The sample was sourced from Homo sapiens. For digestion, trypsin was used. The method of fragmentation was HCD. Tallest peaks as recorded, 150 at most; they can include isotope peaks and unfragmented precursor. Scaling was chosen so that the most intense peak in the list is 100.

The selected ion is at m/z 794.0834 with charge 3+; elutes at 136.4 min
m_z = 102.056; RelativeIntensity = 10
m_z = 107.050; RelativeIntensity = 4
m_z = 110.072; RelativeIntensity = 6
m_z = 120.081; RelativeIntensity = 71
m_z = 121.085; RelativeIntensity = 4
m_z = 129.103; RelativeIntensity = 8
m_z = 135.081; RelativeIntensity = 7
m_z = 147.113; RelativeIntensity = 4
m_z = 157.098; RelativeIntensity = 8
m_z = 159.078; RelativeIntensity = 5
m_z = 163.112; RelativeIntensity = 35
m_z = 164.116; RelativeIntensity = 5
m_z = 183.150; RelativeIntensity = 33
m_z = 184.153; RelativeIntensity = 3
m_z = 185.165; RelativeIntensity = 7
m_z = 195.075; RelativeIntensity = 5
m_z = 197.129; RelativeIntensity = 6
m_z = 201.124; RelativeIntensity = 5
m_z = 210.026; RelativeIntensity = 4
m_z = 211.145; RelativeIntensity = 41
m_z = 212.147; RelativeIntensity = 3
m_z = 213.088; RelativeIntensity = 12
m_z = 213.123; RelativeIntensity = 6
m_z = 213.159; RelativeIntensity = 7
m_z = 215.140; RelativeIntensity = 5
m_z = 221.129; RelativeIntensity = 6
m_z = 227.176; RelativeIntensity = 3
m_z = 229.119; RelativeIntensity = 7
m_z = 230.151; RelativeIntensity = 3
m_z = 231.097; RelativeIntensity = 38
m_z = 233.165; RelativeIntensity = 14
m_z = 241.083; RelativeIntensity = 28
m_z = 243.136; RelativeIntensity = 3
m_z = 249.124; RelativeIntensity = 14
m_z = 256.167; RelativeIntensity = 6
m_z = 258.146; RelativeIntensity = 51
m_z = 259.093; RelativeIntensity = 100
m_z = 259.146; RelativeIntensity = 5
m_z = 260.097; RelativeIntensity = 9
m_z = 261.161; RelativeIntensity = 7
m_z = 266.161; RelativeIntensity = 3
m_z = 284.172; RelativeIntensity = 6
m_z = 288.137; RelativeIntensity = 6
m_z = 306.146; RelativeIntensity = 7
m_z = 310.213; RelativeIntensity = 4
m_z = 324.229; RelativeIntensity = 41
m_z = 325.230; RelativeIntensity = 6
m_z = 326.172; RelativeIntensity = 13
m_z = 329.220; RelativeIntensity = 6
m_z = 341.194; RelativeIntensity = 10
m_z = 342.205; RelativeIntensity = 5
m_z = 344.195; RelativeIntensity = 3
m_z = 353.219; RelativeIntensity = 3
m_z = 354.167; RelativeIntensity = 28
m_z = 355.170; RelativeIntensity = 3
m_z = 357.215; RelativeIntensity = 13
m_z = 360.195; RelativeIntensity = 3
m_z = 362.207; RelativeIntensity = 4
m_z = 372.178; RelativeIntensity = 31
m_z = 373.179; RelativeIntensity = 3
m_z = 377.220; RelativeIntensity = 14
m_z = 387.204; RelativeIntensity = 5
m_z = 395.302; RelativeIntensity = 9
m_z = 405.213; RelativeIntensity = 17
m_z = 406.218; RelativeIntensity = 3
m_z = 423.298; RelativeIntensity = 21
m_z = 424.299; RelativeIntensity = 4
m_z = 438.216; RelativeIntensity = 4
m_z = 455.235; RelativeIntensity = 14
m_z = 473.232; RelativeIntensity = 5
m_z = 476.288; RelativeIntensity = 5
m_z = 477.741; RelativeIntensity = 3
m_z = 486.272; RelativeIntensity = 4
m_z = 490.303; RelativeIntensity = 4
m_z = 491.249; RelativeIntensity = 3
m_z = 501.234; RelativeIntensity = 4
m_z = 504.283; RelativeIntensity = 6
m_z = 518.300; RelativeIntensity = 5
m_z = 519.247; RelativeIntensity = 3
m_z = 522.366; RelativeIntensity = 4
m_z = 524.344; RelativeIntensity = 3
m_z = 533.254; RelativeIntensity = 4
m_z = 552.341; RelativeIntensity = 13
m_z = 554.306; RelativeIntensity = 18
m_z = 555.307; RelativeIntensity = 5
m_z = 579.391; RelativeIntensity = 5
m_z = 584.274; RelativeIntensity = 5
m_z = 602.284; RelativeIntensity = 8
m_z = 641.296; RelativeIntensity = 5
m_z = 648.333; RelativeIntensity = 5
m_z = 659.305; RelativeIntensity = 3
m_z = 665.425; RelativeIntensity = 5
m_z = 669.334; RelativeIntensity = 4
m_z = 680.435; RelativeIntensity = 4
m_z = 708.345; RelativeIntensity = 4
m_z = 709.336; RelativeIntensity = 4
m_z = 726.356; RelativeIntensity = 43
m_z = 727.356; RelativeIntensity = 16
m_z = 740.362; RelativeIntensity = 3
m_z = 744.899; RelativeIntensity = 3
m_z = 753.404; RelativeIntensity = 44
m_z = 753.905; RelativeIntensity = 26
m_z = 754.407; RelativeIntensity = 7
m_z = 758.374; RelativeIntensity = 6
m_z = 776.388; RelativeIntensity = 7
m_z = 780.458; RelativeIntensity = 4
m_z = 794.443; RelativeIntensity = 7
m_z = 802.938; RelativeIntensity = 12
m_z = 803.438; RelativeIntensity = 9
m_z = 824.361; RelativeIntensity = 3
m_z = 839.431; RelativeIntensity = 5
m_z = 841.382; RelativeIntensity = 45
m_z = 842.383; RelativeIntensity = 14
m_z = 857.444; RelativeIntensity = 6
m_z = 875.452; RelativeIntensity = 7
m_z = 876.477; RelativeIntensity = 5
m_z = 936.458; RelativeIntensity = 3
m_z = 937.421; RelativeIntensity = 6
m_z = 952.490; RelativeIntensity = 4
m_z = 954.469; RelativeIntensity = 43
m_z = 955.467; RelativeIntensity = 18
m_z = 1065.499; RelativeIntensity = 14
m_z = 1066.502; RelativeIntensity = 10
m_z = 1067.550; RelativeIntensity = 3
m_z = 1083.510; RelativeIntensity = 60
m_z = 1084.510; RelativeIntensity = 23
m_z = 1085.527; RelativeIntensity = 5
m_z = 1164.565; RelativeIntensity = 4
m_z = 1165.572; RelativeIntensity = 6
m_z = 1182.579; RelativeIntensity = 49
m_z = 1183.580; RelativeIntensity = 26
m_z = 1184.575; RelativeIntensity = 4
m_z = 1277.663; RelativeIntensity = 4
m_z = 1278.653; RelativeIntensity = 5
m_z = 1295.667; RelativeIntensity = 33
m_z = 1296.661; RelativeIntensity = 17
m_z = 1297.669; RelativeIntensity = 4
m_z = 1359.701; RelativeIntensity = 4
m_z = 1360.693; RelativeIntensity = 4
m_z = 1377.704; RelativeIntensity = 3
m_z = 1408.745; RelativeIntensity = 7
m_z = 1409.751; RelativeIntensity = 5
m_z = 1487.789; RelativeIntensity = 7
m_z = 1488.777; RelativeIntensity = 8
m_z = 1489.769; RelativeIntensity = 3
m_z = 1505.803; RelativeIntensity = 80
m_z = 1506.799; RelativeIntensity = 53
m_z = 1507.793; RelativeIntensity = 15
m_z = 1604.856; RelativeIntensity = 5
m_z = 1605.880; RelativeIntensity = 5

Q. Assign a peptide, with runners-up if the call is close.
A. {"EELFTGVVPILVELDGDVNGHK": "99%"}

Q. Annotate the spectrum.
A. a1 at 102.056, immonium H at 110.072, immonium F at 120.081, immonium F 13C at 121.085, y1-H2O at 129.103, y1 at 147.113, int. GV at 157.098, int. TG at 159.078, int. PI-CO at 183.150, int. PI-CO 13C at 184.153, int. LV-CO at 185.165, int. VP at 197.129, int. VE-CO at 201.124, int. PI at 211.145, int. PI 13C at 212.147, int. LV at 213.159, int. EL-CO at 215.140, int. FT-CO at 221.129, int. IL at 227.176, int. VE at 229.119, a2 at 231.097, int. LF-CO at 233.165, b2-H2O at 241.083, int. EL at 243.136, int. FT at 249.124, int. GVV at 256.167, int. TGV at 258.146, b2 at 259.093, int. TGV 13C at 259.146, b2 13C at 260.097, int. LF at 261.161, y2-H2O at 266.161, y2 at 284.172, int. FTG-H2O at 288.137, int. FTG at 306.146, int. VPI at 310.213, int. PIL at 324.229, int. PIL 13C at 325.230, y3 at 341.194, int. LVE at 342.205, int. GVVP at 353.219, b3-H2O at 354.167, b3-H2O 13C at 355.170, int. TGVV at 357.215, int. LFT at 362.207, b3 at 372.178, b3 13C at 373.179, int. FTGV at 405.213, int. FTGV 13C at 406.218, int. VPIL at 423.298, int. VPIL 13C at 424.299, y4-NH3 at 438.216, y4 at 455.235, y9^2+ at 477.741, a4 at 491.249, b4-H2O at 501.234, b4 at 519.247, y10-H2O^2+ at 533.254, int. PILVE at 552.341, y5 at 554.306, y5 13C at 555.307, b5-H2O at 602.284, y12^2+ at 648.333, b6-H2O at 659.305, int. PILVEL at 665.425, y6 at 669.334, y7-H2O at 708.345, y7 at 726.356, y7 13C at 727.356, y14^2+ at 753.404, y14^2+ 13C at 753.905, y14^2+ 13C2 at 754.407, b7-H2O at 758.374, b7 at 776.388, y15^2+ at 802.938, y15^2+ 13C at 803.438, y8-NH3 at 824.361, y8 at 841.382, y8 13C at 842.383, b8-H2O at 857.444, b8 at 875.452, y9-H2O at 936.458, y9 at 954.469, y9 13C at 955.467, y10-H2O at 1065.499, y10-H2O 13C at 1066.502, y10 at 1083.510, y10 13C at 1084.510, y11-H2O at 1164.565, y11 at 1182.579, y11 13C at 1183.580, y11 13C2 at 1184.575, y12-H2O at 1277.663, y12 at 1295.667, y12 13C at 1296.661, y12 13C2 at 1297.669, y13 at 1408.745, y13 13C at 1409.751, y14-H2O at 1487.789, y14-NH3 at 1488.777, y14-NH3 13C at 1489.769, y14 at 1505.803, y14 13C at 1506.799, y14 13C2 at 1507.793, y15 at 1604.856